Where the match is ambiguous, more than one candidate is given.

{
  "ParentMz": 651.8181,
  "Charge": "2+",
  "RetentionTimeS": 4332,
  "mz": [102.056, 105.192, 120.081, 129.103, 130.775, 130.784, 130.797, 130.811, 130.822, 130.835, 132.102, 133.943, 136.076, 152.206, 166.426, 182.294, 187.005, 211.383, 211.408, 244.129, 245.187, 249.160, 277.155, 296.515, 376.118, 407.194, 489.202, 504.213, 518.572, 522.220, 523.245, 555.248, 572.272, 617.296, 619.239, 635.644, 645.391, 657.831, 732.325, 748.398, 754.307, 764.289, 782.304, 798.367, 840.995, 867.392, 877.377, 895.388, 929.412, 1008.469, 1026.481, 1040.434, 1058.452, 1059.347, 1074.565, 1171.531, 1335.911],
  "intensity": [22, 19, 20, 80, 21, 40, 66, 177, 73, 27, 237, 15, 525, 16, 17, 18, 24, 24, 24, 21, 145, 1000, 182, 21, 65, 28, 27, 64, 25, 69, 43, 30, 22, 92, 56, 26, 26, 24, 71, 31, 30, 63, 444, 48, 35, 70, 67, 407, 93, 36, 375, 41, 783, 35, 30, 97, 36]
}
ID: YIYDKDMEII, probability 99%
Calculated monoisotopic mass: 1301.6213 Da
Error: +0.2 ppm
Matched intensity: 63%
Bonds covered: 6 of 9
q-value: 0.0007
Protein match: Ubiquitin carboxyl-terminal hydrolase 22 (USP22, Q9UPT9)
Species: Homo sapiens
Precursor neutral mass: 1301.622 Da
Order not fixed by the main ion series: Y1-I2, Y3-D4, K5-D6
Assigned peaks:
| m/z | ion |
|---|---|
| 132.102 | y1 |
| 245.187 | y2 |
| 748.398 | y6 |
| 1026.481 | y8 |
| 277.155 | b2 |
| 555.248 | b4 |
| 798.367 | b6 |
| 929.412 | b7 |
| 1058.452 | b8 |
| 1171.531 | b9 |
| 1008.469 | y8-H2O |
| 1040.434 | b8-H2O |
| 249.160 | a2 |
| 244.129 | int. DK |
| 376.118 | int. DME |
| 407.194 | int. YDK |
| 489.202 | int. DMEI |
| 504.213 | int. KDME |
| 522.220 | int. YDKD |
| 102.056 | imm E |
| 136.076 | imm Y |

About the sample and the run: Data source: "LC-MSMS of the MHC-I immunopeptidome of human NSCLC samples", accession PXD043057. Organism: Homo sapiens. Conditions of this sample: material: lung tumor tissue; clinical group: non-small cell lung carcinoma; extract: MHC class I immunoprecipitation (W6/32), eluted peptides. These are peptides measured without any protease digest. The spectra were recorded on orbitrap.